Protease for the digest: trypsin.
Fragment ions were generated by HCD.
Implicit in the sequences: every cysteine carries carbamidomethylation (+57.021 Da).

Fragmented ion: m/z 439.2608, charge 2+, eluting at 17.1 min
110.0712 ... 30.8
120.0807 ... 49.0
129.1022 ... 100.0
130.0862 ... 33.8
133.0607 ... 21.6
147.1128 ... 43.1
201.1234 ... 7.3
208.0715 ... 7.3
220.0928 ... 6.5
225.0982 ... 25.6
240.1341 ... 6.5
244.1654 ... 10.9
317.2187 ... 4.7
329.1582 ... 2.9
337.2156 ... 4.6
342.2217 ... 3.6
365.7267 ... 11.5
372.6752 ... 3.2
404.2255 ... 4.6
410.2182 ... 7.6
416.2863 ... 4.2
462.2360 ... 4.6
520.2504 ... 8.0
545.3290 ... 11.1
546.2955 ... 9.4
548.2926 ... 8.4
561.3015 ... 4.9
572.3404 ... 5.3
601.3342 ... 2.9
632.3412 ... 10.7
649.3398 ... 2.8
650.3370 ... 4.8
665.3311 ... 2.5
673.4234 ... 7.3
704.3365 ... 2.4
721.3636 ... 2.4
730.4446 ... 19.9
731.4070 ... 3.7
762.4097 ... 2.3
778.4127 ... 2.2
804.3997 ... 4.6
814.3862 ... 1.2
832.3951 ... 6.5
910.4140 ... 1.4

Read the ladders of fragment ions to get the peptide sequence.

A precursor at m/z 439.2608 with charge 2+ means a neutral mass of 876.507 Da.

Starting from water plus a proton (19.018), the y series reads from the C-terminus:
y1 147.1128: +128.0950 = K
y3 317.2187: +170.1059 = a gap that fits A + V, or G + L/I (order open)
y4 416.2863: +99.0676 = V
y5 545.3290: +129.0427 = E
y6 673.4234: +128.0944 = K
y7 730.4446: +57.0212 = G
MH+ - last y ion: 147.07 = F

b-ion ladder, read starting at the N-terminus, from a single proton (1.007):
b? 462.2360: +461.2287 = residues left unassigned
b? 561.3015: +99.0655 = V
b? 632.3412: +71.0397 = A
b? 731.4070: +99.0658 = V
MH+ less water exceeds the last b ion by 128.10, corresponding to K

The spectrum is assigned to FGKEVAVK, calculated mass 876.507 Da.

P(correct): 99%
Matched peaks: y1 (147.1128); y3 (317.2187); y4 (416.2863); y5 (545.3290); y6 (673.4234); y6²⁺ (337.2156); y7 (730.4446); y7²⁺ (365.7267); b4 (462.2360); b5 (561.3015); b6 (632.3412); b7 (731.4070); y1-H2O (129.1022); y1-NH3 (130.0862); F immonium (120.0807)